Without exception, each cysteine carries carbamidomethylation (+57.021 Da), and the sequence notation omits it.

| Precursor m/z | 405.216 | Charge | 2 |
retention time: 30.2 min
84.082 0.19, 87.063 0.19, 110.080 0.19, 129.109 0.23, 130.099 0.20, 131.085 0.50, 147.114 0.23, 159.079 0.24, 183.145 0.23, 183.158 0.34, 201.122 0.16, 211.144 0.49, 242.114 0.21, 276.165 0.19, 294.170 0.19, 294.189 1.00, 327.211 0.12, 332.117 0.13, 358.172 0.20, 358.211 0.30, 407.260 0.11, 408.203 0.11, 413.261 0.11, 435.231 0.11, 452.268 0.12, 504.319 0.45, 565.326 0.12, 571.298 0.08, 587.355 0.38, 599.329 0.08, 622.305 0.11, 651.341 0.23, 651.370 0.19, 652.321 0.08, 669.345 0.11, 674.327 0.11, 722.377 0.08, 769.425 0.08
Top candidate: SAM(+15.99)PIFK (confidence 99%)
PTMs: oxidation on M3
Chemical formula: C37H60N8O10S
Share of listed intensity explained: 26%
Backbone bonds with an ion: 5 of 6
From protein: Triosephosphate isomerase (tpiA, P56076)
Protein's organism: Helicobacter pylori
Observed mass: 808.417 Da
Order taken from the database: I5-F6
Assigned peaks: y(1) = 147.114, y(3) = 407.260, y(4) = 504.319, y(5) = 651.341, y(6) = 722.377, b(2) = 159.079, y(5)-64 = 587.355, b(3)-64 = 242.114, imm. K-17 = 84.082

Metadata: Sample conditions: organism: Helicobacter pylori. The protease used was trypsin.